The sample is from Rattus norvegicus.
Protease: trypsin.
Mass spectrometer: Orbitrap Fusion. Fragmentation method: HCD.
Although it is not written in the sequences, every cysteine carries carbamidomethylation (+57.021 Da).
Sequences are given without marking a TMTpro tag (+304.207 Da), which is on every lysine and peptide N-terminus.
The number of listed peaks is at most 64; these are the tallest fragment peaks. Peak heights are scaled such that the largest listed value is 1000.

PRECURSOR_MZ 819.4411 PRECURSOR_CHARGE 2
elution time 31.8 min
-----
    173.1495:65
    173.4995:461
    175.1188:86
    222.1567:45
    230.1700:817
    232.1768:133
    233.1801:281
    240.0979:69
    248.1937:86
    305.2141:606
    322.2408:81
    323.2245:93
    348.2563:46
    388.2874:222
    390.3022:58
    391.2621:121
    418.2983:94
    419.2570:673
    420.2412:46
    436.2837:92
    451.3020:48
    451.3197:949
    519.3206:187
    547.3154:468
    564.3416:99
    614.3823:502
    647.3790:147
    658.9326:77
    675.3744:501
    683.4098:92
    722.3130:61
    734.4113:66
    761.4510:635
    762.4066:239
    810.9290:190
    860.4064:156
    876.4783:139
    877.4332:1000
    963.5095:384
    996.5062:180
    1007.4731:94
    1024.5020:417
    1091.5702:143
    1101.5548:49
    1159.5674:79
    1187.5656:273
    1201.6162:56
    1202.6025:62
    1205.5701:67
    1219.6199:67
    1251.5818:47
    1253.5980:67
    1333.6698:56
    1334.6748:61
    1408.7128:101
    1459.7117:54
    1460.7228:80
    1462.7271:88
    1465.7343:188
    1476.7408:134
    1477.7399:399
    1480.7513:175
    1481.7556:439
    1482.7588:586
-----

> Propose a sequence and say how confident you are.
NQQSDFYK
Estimated confidence: high, 99%

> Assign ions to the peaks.
whole tag 305.2141; a1 391.2621; b1 419.2570; y1 451.3197; a2 519.3206; b2 547.3154; y2 614.3823; a3 647.3790; b3 675.3744; a4 734.4113; y3 761.4510; b4 762.4066; p-NH3(2+) 810.9290; b5-NH3 860.4064; y4 876.4783; b5 877.4332; y5 963.5095; a6 996.5062; b6-NH3 1007.4731; b6 1024.5020; y6 1091.5702; a7 1159.5674; b7 1187.5656; y7-H2O 1201.6162; y7-NH3 1202.6025; y7 1219.6199

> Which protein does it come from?
STEAP2 metalloreductase (Steap2, D4A6H3), residues 241 to 248.

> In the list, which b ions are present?
b1, b2, b3, b4, b5, b6 and b7.

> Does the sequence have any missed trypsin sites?
No.